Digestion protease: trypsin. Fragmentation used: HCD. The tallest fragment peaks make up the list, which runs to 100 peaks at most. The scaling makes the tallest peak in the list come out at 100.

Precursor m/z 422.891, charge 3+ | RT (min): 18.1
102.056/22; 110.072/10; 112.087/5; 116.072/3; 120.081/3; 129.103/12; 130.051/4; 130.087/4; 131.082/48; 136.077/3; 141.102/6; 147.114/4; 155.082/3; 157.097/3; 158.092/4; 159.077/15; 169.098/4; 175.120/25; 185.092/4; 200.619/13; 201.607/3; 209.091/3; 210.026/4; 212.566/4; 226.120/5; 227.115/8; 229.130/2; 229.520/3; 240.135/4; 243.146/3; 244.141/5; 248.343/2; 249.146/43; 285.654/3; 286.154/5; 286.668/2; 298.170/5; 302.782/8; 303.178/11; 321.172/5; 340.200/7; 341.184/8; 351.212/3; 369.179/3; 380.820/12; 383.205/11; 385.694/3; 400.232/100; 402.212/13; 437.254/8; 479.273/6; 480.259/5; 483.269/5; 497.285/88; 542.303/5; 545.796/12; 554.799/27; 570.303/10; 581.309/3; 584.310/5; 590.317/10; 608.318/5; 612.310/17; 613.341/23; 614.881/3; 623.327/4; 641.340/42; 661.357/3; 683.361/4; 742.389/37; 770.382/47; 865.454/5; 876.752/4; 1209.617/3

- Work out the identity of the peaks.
  175.120: y1 | 303.178: y3 | 400.232: y4 | 200.619: y4++ | 497.285: y5 | 249.146: y5++ | 865.454: y9 | 554.799: y11++ | 590.317: y12++ | 159.077: b2 | 402.212: b4 | 201.607: b4++ | 570.303: b6 | 285.654: b6++ | 641.340: b7 | 321.172: b7++ | 770.382: b8 | 385.694: b8++ | 158.092: y1-NH3 | 229.130: y2-NH3 | 286.154: y3-NH3 | 383.205: y4-NH3 | 480.259: y5-NH3 | 608.318: y6-H2O | 545.796: y11-H2O++ | 581.309: y12-H2O++ | 623.327: b7-H2O | 131.082: a2 | 542.303: a6 | 613.341: a7 | 742.389: a8 | 141.102: int(PA-CO) | 155.082: int(PG) | 169.098: int(PA) | 226.120: int(PGA) | 240.135: int(PAA) | 244.141: int(SR) | 369.179: int(PAAE) | 102.056: imm E | 112.087: imm R-NH3

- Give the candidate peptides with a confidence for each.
  SASRPAAEPPGAR
Est. probability: 0.99

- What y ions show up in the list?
  y1, y3, y4, y5, y9, y11 and y12.

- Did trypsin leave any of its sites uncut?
  None present.

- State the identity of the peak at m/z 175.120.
  mz=175.120; ion=y1; description=the last residue (R), charge 1+

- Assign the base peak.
  m/z 400.232: y4, the last 4 residues (PGAR), charge 1+.